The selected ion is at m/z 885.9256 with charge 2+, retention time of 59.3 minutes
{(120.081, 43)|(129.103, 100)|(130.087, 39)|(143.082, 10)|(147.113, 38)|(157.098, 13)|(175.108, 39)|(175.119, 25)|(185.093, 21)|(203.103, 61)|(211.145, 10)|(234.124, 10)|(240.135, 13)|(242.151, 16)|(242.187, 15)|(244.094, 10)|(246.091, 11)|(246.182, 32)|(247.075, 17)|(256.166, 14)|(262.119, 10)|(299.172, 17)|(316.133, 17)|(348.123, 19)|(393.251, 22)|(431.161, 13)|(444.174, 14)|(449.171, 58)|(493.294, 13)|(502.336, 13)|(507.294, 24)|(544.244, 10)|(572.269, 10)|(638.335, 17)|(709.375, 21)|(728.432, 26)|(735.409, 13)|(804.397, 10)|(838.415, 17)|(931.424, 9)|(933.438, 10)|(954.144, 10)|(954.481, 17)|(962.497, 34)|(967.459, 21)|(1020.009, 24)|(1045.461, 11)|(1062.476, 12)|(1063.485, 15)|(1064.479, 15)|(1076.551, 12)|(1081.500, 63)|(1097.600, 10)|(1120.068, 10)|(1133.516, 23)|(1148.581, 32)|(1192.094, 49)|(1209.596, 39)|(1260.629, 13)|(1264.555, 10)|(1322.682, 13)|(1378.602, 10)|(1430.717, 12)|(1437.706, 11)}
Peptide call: TTMDLKNEEAMNFVK (very high, 99%)
Modified residues: none
Molecular formula: C75H123N19O26S2
Calculated monoisotopic mass: 1769.8328 Da
Precursor error: +2.2 ppm
Observed mass: 1769.837 Da
Peak assignments:
{(120.081, 43) <F immonium>|(129.103, 100) <y1-H2O>|(130.087, 39) <y1-NH3>|(143.082, 10) <none>|(147.113, 38) <y1>|(157.098, 13) <none>|(175.108, 39) <a2>|(175.119, 25) <none>|(185.093, 21) <b2-H2O>|(203.103, 61) <b2>|(211.145, 10) <none>|(234.124, 10) <int(NF-CO)>|(240.135, 13) <none>|(242.151, 16) <none>|(242.187, 15) <int(LK)>|(244.094, 10) <int(NE)>|(246.091, 11) <int(MN)>|(246.182, 32) <y2>|(247.075, 17) <int(MD)>|(256.166, 14) <none>|(262.119, 10) <int(NF)>|(299.172, 17) <none>|(316.133, 17) <b3-H2O>|(348.123, 19) <int(TMD)>|(393.251, 22) <y3>|(431.161, 13) <b4-H2O>|(444.174, 14) <int(NEEA)>|(449.171, 58) <b4>|(493.294, 13) <none>|(502.336, 13) <none>|(507.294, 24) <y4>|(544.244, 10) <b5-H2O>|(572.269, 10) <none>|(638.335, 17) <y5>|(709.375, 21) <y6>|(728.432, 26) <none>|(735.409, 13) <none>|(804.397, 10) <b7>|(838.415, 17) <y7>|(931.424, 9) <none>|(933.438, 10) <b8>|(954.144, 10) <none>|(954.481, 17) <none>|(962.497, 34) <none>|(967.459, 21) <y8>|(1020.009, 24) <none>|(1045.461, 11) <b9-NH3>|(1062.476, 12) <b9>|(1063.485, 15) <y9-H2O>|(1064.479, 15) <y9-NH3>|(1076.551, 12) <none>|(1081.500, 63) <y9>|(1097.600, 10) <none>|(1120.068, 10) <none>|(1133.516, 23) <b10>|(1148.581, 32) <none>|(1192.094, 49) <none>|(1209.596, 39) <y10>|(1260.629, 13) <none>|(1264.555, 10) <b11>|(1322.682, 13) <y11>|(1378.602, 10) <b12>|(1430.717, 12) <none>|(1437.706, 11) <y12>}

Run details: Proteolytic enzyme: trypsin. Which instrument and fragmentation? Orbitrap Fusion Lumos and HCD.